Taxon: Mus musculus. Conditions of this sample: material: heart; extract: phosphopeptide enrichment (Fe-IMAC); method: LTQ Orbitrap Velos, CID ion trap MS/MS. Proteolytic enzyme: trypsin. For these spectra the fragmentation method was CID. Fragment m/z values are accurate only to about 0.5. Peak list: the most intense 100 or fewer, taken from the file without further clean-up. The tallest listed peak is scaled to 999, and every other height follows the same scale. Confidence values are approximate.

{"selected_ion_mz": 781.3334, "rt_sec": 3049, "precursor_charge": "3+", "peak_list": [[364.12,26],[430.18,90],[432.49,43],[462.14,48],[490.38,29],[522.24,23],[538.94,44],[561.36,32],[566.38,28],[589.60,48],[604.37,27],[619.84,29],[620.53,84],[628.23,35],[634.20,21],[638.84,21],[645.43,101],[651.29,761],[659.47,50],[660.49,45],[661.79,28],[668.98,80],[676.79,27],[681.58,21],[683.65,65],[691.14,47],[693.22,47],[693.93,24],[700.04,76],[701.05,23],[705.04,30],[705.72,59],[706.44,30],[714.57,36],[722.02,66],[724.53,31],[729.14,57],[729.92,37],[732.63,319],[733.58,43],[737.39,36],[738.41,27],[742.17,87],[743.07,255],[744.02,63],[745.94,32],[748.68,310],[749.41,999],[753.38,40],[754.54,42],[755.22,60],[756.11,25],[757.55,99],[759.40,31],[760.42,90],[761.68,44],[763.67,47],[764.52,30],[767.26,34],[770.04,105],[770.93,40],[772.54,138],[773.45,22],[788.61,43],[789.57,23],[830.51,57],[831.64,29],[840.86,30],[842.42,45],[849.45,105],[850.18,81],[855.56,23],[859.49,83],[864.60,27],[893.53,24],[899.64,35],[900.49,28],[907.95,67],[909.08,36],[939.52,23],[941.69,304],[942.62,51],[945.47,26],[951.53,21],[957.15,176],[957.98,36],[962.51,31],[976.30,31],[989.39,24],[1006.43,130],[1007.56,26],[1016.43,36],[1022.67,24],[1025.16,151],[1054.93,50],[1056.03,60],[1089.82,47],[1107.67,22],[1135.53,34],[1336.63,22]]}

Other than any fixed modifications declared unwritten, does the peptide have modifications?
Yes, the following: phosphorylation on S4 and oxidation on M12.

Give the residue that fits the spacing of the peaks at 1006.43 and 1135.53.
The peaks are 129.10 apart, matching glutamate (E) with residue mass 129.04.

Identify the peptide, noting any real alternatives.
KAVS[Phospho]MHEVNMEM[Oxidation]AENDPVSK
Certainty: near certain
Alternatives: none

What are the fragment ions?
430.18 = y4+ | 619.84 = b11-H3PO4++ | 732.63 = b19+++ | 742.17 = b12++ | 748.68 = p-H3PO4+++ | 850.18 = b15-H3PO4++ | 859.49 = y8+ | 907.95 = b16-H3PO4++ | 957.15 = b16++ | 962.51 = b8+ | 1006.43 = y9+ | 1007.56 = y9+ isotope | 1135.53 = y10+ | 1336.63 = b11+

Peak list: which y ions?
y4, y8, y9 and y10.

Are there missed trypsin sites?
No cut occurred after K1, so the count is 1.

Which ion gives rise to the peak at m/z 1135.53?
m/z 1135.53, ion y10+, the last 10 residues (EMAENDPVSK), charge 1+.

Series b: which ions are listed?
b8, b11, b12, b16 and b19.